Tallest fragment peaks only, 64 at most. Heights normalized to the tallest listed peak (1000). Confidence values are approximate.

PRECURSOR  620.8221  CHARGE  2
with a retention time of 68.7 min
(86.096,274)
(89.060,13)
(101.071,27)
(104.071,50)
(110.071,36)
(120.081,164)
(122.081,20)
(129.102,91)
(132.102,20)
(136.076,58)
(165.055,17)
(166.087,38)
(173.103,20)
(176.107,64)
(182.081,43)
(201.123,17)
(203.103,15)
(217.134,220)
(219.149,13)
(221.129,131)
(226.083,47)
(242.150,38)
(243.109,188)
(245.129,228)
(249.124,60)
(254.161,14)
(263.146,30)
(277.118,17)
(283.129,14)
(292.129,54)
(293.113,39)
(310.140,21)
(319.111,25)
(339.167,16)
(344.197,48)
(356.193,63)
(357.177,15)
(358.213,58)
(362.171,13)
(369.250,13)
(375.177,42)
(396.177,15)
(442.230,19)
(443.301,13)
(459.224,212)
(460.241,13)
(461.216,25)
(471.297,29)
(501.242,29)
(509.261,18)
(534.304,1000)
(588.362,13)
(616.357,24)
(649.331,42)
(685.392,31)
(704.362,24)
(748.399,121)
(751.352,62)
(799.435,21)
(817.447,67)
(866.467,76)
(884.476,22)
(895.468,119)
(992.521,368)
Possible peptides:
1. FTPFVDPRVY	very strong
Monoisotopic mass: 1239.6288 Da | Explained intensity: 60% | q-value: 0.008 | From protein: TRAF2 and NCK-interacting protein kinase (TNIK, Q9UKE5) | Position in protein: 973-982 | Residues the ladder does not order: F1-T2, P7-V9
Peak assignments: y1 = 182.081; y4 = 534.304; y5 = 649.331; y6 = 748.399; y7 = 895.468; y8 = 992.521; b2 = 249.124; a2 = 221.129; int. PF-CO = 217.134; int. PF = 245.129; int. PR = 254.161; int. PFV = 344.197; int. FVD = 362.171; int. PFVD = 459.224; imm. F = 120.081; imm. Y = 136.076

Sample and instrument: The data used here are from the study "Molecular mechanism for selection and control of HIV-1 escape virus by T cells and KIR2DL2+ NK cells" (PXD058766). The study's record names Homo sapiens and Human immunodeficiency virus 1. Experimental condition: strain: CD4.221-C*12:02; material: B lymphoblastoid cells; treatment: HIV-1 NL4-3 PolV472A infection; genotype: virus Pol V472A mutant; time: 3 days post infection; extract: HLA class I peptides (W6/32 immunoprecipitation); fraction: even fraction pool. The peptides were analyzed without enzymatic digestion. Recorded on Q Exactive HF.